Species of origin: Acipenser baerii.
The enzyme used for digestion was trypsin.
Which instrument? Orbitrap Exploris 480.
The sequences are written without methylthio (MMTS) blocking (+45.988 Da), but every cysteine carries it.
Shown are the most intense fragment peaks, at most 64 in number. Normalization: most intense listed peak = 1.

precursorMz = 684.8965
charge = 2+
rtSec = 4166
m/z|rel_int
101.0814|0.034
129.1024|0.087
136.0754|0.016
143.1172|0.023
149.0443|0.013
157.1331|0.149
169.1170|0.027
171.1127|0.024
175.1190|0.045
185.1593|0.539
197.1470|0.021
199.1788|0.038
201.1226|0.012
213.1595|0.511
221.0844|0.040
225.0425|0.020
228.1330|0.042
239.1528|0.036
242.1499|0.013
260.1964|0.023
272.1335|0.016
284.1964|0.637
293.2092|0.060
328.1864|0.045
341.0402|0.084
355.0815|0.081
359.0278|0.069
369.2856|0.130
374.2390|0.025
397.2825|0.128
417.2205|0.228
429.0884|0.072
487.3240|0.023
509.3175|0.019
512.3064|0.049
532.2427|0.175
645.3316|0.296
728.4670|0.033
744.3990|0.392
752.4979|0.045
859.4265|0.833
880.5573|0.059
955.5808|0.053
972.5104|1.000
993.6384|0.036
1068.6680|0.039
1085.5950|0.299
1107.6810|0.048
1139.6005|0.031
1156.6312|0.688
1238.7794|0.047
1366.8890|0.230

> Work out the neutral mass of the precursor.
The calculation (m/z − 1.00728) × 2 returns 1367.778 Da.

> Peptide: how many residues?
Residues: 12.

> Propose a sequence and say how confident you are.
LVAIIDVIDQNR
Match probability: 99%

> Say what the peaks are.
143.1172 is int. VA-CO; 171.1127 is int. VA; 175.1190 is y1+; 213.1595 is b2+; 272.1335 is y2-NH3+; 284.1964 is b3+; 328.1864 is int. IDV; 369.2856 is a4+; 397.2825 is b4+; 417.2205 is y3+; 532.2427 is y4+; 645.3316 is y5+; 744.3990 is y6+; 859.4265 is y7+; 972.5104 is y8+; 1085.5950 is y9+; 1139.6005 is y10-NH3+; 1156.6312 is y10+